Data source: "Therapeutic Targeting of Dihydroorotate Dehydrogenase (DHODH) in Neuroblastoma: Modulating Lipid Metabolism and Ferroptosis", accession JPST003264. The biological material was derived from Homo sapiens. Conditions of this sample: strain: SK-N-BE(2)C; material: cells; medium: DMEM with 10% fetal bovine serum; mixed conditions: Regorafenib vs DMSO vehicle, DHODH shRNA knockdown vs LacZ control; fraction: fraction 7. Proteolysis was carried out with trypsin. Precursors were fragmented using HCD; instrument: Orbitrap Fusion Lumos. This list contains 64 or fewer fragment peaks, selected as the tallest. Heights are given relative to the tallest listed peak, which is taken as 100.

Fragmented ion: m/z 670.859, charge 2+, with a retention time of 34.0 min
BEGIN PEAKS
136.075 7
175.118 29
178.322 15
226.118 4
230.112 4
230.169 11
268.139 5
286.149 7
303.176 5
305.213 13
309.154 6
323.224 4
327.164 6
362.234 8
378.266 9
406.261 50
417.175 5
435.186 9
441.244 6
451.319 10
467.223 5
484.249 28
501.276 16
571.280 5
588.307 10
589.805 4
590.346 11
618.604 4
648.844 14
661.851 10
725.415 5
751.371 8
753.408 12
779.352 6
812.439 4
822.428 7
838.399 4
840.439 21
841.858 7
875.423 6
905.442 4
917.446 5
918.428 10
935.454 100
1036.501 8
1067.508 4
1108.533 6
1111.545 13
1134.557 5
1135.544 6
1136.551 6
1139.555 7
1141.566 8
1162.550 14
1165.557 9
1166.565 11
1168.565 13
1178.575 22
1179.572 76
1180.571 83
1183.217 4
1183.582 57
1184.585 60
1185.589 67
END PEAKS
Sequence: [+304.2071]-TPSYSPTQR 99%
Modifications: a TMTpro tag on the N-terminus | Molecular formula: C52[13C]7H94N14[15N]2O19 | Monoisotopic mass: 1339.7057 Da | Backbone bonds with an ion: 7 of 8 | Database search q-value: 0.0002 | Taxon: Homo sapiens | Precursor neutral mass: 1339.703 Da
Identified fragments:
imm. Y	136.075
y1	175.118
y2-NH3	286.149
y2	303.176
cleaved tag	305.213
PTQ-H2O internal	309.154
PTQ internal	327.164
a1	378.266
b1	406.261
PSYS internal	435.186
y4-NH3	484.249
y4	501.276
y5-NH3	571.280
y5	588.307
b3	590.346
precursor-H2O^2+	661.851
a4	725.415
y6	751.371
b4	753.408
a5	812.439
b5-H2O	822.428
y7	838.399
b5	840.439
y8-H2O	917.446
y8-NH3	918.428
y8	935.454